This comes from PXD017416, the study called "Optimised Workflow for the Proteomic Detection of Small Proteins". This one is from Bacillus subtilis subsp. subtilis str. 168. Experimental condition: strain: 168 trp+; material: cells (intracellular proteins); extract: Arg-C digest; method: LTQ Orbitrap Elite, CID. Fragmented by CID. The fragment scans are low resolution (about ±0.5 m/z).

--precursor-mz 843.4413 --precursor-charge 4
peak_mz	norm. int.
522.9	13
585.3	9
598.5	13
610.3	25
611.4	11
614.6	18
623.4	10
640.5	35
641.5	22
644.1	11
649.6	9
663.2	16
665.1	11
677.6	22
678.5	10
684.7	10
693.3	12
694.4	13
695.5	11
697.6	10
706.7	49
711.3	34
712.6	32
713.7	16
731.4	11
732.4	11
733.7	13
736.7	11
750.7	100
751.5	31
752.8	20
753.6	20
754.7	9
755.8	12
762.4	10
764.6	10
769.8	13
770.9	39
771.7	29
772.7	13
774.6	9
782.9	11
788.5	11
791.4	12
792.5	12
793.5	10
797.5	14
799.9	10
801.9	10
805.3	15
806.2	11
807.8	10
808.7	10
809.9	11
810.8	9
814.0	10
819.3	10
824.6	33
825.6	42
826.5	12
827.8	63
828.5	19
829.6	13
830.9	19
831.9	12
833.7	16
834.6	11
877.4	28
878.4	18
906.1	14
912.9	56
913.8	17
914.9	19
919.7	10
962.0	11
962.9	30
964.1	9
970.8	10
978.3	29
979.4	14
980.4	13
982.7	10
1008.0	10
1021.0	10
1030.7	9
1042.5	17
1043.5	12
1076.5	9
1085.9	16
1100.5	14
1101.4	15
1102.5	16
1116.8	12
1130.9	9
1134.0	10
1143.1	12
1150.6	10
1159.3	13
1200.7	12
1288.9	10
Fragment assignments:
- 598.5: b6
- 732.4: y7
- 827.8: y16++
- 912.9: y18++
- 1042.5: y20++
- 1143.1: y22++
Candidate: SKVIGIDLGTTNSC[+57.0215]VAVLEGGEPKVIAN[+0.9840]AEGNR as its M+1 isotope, probability 90%
Chemical formula: C142H241N41O51S | Theoretical neutral mass: 3368.7246 Da | Source protein: Chaperone protein DnaK (dnaK, P17820) | Protein positions: 2-34 | Protein's organism: Bacillus subtilis | Observed mass: 3369.736 Da (M+1 peak)